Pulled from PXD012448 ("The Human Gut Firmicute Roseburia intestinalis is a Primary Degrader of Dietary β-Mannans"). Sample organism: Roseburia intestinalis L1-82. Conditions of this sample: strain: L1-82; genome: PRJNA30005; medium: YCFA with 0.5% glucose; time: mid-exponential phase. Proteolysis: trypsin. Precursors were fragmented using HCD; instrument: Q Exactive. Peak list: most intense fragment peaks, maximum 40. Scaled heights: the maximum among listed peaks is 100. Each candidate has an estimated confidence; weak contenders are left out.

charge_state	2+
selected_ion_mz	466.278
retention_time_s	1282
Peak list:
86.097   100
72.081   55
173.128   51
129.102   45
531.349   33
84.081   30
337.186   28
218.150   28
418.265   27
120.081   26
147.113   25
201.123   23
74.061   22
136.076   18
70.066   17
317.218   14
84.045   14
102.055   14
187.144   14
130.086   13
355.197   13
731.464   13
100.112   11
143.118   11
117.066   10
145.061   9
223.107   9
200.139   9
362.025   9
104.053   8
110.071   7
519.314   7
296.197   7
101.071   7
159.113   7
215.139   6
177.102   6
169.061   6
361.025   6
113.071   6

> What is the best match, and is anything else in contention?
{"EGTILTVAK": "99%"}

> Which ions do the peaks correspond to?
  72.081 immonium V
  74.061 immonium T
  84.045 immonium E-H2O
  84.081 immonium K-NH3
  86.097 immonium L/I
  102.055 a1
  129.102 y1-H2O
  130.086 y1-NH3
  147.113 y1
  169.061 b2-H2O
  187.144 TI-CO internal
  200.139 y2-H2O
  201.123 y2-NH3
  215.139 TI internal
  218.150 y2
  317.218 y3
  418.265 y4
  531.349 y5

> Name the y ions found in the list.
y1, y2, y3, y4 and y5.

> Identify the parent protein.
DAK2 domain fusion protein YloV (RIL182_01854, C7G7M6), residues 130 to 138.

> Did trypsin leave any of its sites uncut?
None were missed.

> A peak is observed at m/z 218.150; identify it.
The identity of the m/z 218.150 peak is y2: the last 2 residues (AK), charge 1+.